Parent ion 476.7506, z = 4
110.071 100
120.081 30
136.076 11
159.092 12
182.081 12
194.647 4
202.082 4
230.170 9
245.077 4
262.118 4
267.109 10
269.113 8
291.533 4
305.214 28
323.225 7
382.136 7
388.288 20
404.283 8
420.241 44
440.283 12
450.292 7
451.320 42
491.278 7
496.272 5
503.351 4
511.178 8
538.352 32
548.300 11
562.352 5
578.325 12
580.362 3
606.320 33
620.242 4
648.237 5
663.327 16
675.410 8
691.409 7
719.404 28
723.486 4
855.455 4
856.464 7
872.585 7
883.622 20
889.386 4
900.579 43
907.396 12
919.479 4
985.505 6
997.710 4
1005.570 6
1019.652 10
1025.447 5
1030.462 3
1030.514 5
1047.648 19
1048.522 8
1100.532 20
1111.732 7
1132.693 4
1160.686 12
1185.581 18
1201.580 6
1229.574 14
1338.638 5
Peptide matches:
#1 (tmtpro)-DWLHEDEHSK(tmtpro) [0.99]
Molecular formula: C72[13C]14H128N18[15N]4O26
Error: +0.6 ppm
Explained intensity: 56%
Bond coverage: 9 of 9
Measured neutral mass: 1902.973 Da
Order taken from the database: none
Peak annotations:
110.071: immonium H
420.241: b_1
451.320: y_1
606.320: b_2
538.352: y_2
719.404: b_3
305.214: intact tag
1100.532: b_6
1185.581: y_7
1229.574: b_7
159.092: immonium W
578.325: a_2
267.109: int HE
675.410: y_3
1048.522: y_6
511.178: int HEDE
382.136: int HED
856.464: b_4
691.409: a_3
1201.580: a_7
985.505: b_5
1030.514: y_6-H2O
919.479: y_5
245.077: int ED

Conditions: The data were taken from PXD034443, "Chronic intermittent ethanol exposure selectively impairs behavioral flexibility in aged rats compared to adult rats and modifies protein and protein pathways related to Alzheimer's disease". The sample analysed here came from Rattus norvegicus. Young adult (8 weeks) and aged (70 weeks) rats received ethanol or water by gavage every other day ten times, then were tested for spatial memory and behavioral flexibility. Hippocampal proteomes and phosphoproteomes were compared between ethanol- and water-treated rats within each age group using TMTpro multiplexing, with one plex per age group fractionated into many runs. Experimental condition: material: hippocampus; time: young adult (8 weeks old at start); tmt mix: ethanol gavage and water gavage rats; fraction: 18. Proteins were subjected to digestion with trypsin. Instrument of acquisition: Q Exactive HF.